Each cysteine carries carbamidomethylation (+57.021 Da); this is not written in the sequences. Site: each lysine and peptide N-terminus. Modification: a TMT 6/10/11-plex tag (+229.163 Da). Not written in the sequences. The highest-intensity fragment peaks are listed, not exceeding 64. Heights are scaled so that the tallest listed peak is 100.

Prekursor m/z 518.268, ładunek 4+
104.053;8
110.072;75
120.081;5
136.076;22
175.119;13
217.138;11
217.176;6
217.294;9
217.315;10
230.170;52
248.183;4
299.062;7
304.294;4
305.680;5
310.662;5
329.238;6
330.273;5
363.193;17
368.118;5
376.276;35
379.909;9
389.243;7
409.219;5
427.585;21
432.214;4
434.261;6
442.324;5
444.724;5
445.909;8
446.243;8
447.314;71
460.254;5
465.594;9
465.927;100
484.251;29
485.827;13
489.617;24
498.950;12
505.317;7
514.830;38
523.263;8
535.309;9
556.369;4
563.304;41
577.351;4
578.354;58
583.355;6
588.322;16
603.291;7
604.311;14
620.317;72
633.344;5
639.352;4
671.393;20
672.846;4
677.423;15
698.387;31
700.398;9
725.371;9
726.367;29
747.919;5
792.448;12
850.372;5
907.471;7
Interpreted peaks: 110.072 imm(H), 120.081 imm(F), 136.076 imm(Y), 175.119 y1, 230.170 tag ion, 310.662 y5++, 409.219 y3, 432.214 b5++, 434.261 b2, 445.909 b7+++, 446.243 b7+++ 13C, 484.251 b8+++, 523.263 y4, 535.309 a3, 563.304 b3, 588.322 internal KDD, 603.291 y5-NH3, 620.317 y5, 672.846 y9++, 726.367 b4, 850.372 y7
Likeliest peptide: FGEYHKDDPNSFR
Confidence: secure
Other possibilities: nothing close
Chemical formula: C88[13C]8H138N22[15N]2O27
Theoretical neutral mass: 2069.0372 Da
Matched intensity: 39%
Species: Rattus norvegicus
Order not fixed by the main ion series: F1-G2, S11-F12
Probably co-isolated: VINDKHDDVMAK, charge 4, m/z 518.80; its peaks: 376.276 y1, 442.324 b2, 447.314 y2, 556.369 b3, 578.354 y3, 671.393 b4, 677.423 y4, 792.448 y5, 907.471 y6

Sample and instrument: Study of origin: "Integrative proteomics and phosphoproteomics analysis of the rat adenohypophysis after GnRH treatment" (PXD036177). Source organism: Rattus norvegicus. Conditions of this sample: material: adenohypophysis; multiplexed conditions: negative control and GnRH (gonadorelin) treated. The sample was digested using trypsin. Instrument used: Q Exactive HF. Fragmentation used: HCD.